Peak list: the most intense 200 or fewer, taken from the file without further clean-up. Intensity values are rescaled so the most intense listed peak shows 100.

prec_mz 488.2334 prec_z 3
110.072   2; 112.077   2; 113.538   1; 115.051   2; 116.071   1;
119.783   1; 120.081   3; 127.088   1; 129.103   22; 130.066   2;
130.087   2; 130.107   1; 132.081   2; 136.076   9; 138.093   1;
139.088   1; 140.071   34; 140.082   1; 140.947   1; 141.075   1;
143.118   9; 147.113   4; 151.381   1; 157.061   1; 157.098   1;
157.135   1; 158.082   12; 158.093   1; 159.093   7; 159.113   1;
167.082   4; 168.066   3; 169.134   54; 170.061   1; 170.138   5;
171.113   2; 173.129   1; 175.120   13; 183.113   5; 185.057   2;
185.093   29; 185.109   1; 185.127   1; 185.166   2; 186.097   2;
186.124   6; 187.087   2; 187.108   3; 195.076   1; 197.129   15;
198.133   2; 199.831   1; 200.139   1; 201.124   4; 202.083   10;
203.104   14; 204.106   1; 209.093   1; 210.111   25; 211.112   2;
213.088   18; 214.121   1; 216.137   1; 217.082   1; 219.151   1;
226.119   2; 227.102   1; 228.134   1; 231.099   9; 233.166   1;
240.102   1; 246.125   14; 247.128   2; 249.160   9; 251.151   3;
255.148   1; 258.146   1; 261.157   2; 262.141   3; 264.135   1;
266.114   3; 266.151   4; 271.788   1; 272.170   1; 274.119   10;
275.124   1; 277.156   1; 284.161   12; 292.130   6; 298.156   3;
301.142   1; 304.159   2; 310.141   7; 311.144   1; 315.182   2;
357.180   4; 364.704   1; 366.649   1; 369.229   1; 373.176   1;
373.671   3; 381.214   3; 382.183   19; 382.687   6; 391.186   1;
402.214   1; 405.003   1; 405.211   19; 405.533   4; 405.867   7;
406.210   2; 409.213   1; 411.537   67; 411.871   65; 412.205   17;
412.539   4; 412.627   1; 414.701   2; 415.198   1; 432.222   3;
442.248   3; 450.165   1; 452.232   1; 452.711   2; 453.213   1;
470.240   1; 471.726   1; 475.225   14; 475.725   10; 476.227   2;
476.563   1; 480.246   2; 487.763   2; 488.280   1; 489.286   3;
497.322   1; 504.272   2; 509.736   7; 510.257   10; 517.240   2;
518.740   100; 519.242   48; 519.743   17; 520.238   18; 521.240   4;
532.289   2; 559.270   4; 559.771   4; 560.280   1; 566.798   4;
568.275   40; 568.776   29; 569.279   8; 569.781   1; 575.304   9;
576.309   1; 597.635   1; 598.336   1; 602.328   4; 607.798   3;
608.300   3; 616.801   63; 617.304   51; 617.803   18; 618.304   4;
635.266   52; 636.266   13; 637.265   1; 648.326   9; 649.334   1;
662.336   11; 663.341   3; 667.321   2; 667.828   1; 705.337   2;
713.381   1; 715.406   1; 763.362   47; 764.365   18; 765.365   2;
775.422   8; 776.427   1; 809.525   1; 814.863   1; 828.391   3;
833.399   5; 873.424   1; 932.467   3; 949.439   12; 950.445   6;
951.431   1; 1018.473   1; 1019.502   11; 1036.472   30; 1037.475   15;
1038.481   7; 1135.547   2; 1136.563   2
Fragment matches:
158.09	y1-NH3
159.09	immonium W
159.11	internal VS-CO
169.13	internal PV-CO
170.14	internal PV-CO M+1
175.12	y1
187.11	internal VS
197.13	internal PV
198.13	internal PV M+1
203.10	a2
204.11	a2 M+1
213.09	b2-H2O
217.08	internal DT
231.10	b2
246.13	internal SW-CO
247.13	internal SW-CO M+1
266.15	internal PVS-H2O
274.12	internal SW
275.12	internal SW M+1
284.16	internal PVS
304.16	y2
310.14	b3-H2O
311.14	b3-H2O M+1
315.18	internal WK
373.18	y6-H2O²⁺
373.67	y6-NH3²⁺
382.18	y6²⁺
382.69	y6²⁺ M+1
402.21	internal SWK
405.21	y3
409.21	b4-H2O
411.54	y10³⁺
411.87	y10³⁺ M+1
412.21	y10³⁺ M+2
412.54	y10³⁺ M+3
470.24	internal PVSW
475.23	y7²⁺
475.73	y7²⁺ M+1
476.23	y7²⁺ M+2
509.74	y8-H2O²⁺
517.24	internal SWKD
518.74	y8²⁺
519.24	y8²⁺ M+1
519.74	y8²⁺ M+2
520.24	y4
521.24	y4 M+1
559.27	y9-H2O²⁺
559.77	y9-H2O²⁺ M+1
568.28	y9²⁺
568.78	y9²⁺ M+1
569.28	y9²⁺ M+2
569.78	y9²⁺ M+3
598.34	internal PVSWK
607.80	y10-H2O²⁺
608.30	y10-H2O²⁺ M+1
616.80	y10²⁺
617.30	y10²⁺ M+1
617.80	y10²⁺ M+2
618.30	y10²⁺ M+3
635.27	y5
636.27	y5 M+1
637.27	y5 M+2
667.32	y11²⁺
667.83	y11²⁺ M+1
763.36	y6
764.37	y6 M+1
765.37	y6 M+2
949.44	y7
950.45	y7 M+1
1018.47	y8-H2O
1036.47	y8
1037.48	y8 M+1
1038.48	y8 M+2
1135.55	y9
Match: ETPVSWKDDTER
Certainty: very high
Not ruled out: none found
Formula: C62H95N17O24
Precursor error: +3.3 ppm
Share of listed intensity explained: 72%
Order not fixed by the main ion series: none

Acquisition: Species of origin: Homo sapiens. Fragmentation mode: HCD.